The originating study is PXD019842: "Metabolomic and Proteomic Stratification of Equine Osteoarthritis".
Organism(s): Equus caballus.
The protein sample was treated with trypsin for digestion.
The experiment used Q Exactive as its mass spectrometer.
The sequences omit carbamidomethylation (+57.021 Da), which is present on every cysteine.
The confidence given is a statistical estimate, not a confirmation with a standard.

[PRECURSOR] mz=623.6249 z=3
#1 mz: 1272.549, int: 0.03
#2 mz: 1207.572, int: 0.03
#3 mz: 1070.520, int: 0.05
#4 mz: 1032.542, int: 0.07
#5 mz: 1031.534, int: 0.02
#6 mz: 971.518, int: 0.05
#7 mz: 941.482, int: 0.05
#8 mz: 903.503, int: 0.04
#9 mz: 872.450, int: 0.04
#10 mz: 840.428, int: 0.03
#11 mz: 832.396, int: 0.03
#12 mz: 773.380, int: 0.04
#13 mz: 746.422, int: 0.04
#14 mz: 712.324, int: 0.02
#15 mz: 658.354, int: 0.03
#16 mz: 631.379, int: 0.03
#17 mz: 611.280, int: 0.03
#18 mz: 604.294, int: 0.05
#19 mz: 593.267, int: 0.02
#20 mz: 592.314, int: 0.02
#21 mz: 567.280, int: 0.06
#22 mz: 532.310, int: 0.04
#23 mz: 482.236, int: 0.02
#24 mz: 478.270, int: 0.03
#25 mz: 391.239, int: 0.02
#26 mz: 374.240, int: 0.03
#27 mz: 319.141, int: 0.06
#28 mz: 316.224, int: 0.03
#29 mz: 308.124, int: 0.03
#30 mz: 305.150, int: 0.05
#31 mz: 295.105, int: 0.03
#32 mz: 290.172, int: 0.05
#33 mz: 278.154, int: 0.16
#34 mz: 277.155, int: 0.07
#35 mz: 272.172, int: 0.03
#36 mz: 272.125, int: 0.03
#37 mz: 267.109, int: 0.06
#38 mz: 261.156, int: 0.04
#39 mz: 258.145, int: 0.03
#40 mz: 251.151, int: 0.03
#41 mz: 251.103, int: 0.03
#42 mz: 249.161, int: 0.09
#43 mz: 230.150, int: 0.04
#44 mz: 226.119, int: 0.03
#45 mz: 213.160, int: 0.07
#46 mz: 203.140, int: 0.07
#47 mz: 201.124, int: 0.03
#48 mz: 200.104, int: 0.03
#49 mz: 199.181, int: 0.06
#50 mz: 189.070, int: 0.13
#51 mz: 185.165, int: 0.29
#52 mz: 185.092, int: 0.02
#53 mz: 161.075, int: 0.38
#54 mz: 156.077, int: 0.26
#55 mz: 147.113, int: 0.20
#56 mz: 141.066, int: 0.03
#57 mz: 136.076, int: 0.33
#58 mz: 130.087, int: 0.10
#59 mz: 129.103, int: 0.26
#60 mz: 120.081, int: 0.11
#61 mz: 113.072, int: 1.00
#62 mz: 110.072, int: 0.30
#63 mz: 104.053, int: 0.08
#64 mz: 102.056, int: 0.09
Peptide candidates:
1. GMESSGIHETTFNSIMK, 0.99
Modified residues: none
Elemental formula: C78H125N21O28S2
Monoisotopic mass: 1867.8444 Da
Explained intensity: 38%
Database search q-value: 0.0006
Measured neutral mass: 1867.853 Da
Specificity: one end was not made by the enzyme
Fragment annotation: 161.075 [a2] | 110.072 [imm(H)] | 129.103 [y1-H2O] | 147.113 [y1] | 278.154 [y2] | 189.070 [b2] | 120.081 [imm(F)] | 130.087 [y1-NH3] | 102.056 [imm(E)] | 104.053 [imm(M)] | 1070.520 [y9] | 941.482 [y8] | 604.294 [y10^2+] | 1207.572 [y10] | 478.270 [y4] | 840.428 [y7] | 832.396 [y15-NH3^2+] | 258.145 [SGI internal] | 391.239 [y3] | 592.314 [y5]